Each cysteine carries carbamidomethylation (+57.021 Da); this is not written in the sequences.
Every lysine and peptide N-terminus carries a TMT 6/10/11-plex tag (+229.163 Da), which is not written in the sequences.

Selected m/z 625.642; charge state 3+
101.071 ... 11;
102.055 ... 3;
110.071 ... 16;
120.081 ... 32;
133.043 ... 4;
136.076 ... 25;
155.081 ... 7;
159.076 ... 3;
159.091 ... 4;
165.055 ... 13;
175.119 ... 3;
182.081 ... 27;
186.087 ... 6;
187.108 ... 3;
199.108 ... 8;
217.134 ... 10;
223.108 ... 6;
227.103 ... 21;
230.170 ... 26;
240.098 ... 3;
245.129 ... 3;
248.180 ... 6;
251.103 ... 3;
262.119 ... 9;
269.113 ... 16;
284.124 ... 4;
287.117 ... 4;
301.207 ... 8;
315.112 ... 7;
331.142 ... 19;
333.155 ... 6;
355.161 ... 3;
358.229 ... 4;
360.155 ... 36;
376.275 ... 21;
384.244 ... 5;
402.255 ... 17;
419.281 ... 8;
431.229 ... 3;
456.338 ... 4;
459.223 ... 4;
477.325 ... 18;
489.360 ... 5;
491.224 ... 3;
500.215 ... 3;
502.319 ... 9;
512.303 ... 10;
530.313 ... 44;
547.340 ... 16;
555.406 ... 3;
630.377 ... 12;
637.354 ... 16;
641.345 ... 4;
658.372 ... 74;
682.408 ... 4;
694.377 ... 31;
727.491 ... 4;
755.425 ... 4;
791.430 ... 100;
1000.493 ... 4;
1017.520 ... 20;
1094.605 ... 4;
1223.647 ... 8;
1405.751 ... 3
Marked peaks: 101.071 Imm-Q, 120.081 Imm-F, 136.076 Imm-Y, 182.081 y1, 230.170 cleaved tag, 251.103 y2-H2O, 269.113 y2, 301.207 b1, 333.155 int AFN, 360.155 int PFD, 384.244 b2-H2O, 402.255 b2, 459.223 int PFDV, 502.319 a3, 512.303 b3-H2O, 530.313 b3, 630.377 a4, 641.345 b4-NH3, 658.372 b4, 755.425 b5, 1000.493 b7-NH3, 1017.520 b7
Potential peptides:
1. ATQQPFDVSAFNASY (99%)
Intensity explained: 49% | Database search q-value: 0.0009 | Specificity: one end was not made by the enzyme

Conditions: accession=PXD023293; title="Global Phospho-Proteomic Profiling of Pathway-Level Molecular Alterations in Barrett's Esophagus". The origin of the sample is Homo sapiens. The sample: material: esophageal biopsy; multiplexed: Barrett's esophagus, paired adjacent normal and non-Barrett's control biopsies. For digestion, trypsin was used. The peptides were measured on Q Exactive HF-X. These are deconvoluted peaks, so an ion of higher charge, the precursor included, can appear at its 1+ m/z.